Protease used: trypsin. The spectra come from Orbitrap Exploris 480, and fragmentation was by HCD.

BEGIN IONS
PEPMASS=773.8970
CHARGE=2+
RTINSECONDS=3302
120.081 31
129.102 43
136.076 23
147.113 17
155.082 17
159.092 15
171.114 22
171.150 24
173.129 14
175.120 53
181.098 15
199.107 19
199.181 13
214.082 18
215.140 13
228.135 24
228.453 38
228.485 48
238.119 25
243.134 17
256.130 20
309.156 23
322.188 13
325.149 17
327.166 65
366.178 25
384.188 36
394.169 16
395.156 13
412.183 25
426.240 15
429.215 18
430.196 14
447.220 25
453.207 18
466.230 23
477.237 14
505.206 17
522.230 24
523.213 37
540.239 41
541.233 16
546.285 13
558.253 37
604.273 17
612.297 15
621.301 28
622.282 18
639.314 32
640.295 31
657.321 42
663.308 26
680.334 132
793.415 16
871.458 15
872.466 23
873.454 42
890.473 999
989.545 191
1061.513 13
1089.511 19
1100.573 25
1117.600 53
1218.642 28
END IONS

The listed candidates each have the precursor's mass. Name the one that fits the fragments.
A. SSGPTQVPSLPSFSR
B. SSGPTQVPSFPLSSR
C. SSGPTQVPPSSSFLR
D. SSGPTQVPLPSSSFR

D, SSGPTQVPLPSSSFR. Ion matches (b and y): 9 for A, 9 for B, 9 for C and 11 for D.

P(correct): 99%
Fragment ions:
- Imm-F, 120.081
- int GP, 155.082
- int PT-CO, 171.114
- y1, 175.120
- int PT-H2O, 181.098
- int PT, 199.107
- b3-H2O, 214.082
- int QV, 228.135
- int GPT-H2O, 238.119
- int GPT, 256.130
- int PTQ-H2O, 309.156
- y2, 322.188
- int PTQ, 327.166
- int GPTQ, 384.188
- b5-H2O, 412.183
- b5, 430.196
- b6-H2O, 540.239
- b6-NH3, 541.233
- b6, 558.253
- b7-H2O, 639.314
- b7-NH3, 640.295
- b7, 657.321
- y6-NH3, 663.308
- y6, 680.334
- y7, 793.415
- y8-H2O, 872.466
- y8-NH3, 873.454
- y8, 890.473
- y9, 989.545
- y10-NH3, 1100.573
- y10, 1117.600
- y11, 1218.642